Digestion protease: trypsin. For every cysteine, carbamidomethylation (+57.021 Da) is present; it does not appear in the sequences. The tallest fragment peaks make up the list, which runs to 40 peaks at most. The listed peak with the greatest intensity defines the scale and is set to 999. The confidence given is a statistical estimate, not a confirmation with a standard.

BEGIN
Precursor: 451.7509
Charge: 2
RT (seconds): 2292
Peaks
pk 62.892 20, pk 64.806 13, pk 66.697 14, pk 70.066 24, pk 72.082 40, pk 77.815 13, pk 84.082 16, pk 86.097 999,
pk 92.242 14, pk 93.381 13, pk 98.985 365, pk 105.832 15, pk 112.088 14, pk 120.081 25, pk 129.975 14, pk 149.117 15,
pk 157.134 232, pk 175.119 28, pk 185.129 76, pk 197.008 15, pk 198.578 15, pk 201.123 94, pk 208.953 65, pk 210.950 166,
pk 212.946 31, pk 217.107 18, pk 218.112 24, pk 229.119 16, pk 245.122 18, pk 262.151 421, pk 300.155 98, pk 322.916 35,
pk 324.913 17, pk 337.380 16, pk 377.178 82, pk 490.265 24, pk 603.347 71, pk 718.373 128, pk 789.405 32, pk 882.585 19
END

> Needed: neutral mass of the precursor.
901.487 Da, obtained as 2 × (m/z − 1.00728).

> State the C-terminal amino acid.
It is arginine (R).

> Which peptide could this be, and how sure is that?
LADLIDSR (prob. 0.99)

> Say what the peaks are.
86.097 L/I immonium, 112.088 R-NH3 immonium, 157.134 a_2, 175.119 y_1, 185.129 b_2, 201.123 internal DL-CO, 229.119 internal DL, 245.122 y_2-NH3, 262.151 y_2, 300.155 b_3, 377.178 y_3, 490.265 y_4, 603.347 y_5, 718.373 y_6, 789.405 y_7

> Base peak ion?
The identity of the m/z 86.097 peak is L/I immonium: the immonium ion of leucine or isoleucine.